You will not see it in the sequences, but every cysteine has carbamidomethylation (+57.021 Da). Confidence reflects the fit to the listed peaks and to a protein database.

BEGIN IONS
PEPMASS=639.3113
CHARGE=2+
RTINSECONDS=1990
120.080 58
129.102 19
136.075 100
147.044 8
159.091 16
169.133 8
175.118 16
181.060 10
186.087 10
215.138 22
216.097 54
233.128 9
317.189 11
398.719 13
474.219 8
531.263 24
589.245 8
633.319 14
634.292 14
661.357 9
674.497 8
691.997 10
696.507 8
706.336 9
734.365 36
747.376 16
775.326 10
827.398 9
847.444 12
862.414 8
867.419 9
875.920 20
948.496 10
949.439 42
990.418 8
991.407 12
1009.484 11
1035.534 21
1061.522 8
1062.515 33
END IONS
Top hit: SQISDLGCEIR - confident
Calculated monoisotopic mass: 1276.6082 Da
Matched intensity: 26%
Source protein: Helicase SKI2W (skih-2, Q19103)
Position in protein: 1175-1185
Protein's organism: Caenorhabditis elegans
Precursor neutral mass: 1276.608 Da
Order not fixed by the main ion series: S1-Q2, G7-E9
Explained peaks: 175.118 y1; 216.097 b2; 634.292 y5; 747.376 y6; 862.414 y7; 949.439 y8; 990.418 b9; 1062.515 y9

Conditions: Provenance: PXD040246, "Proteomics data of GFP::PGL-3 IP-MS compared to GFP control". This sample is of Caenorhabditis elegans origin. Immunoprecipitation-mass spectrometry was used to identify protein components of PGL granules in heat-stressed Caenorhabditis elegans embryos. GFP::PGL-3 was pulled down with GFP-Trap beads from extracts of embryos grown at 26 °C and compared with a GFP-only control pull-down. Sample details: material: embryos; treatment: heat stress (26 °C); extract: GFP-Trap immunoprecipitation. Proteolytic enzyme: trypsin. How were the spectra acquired? On Orbitrap Exploris 480, using HCD.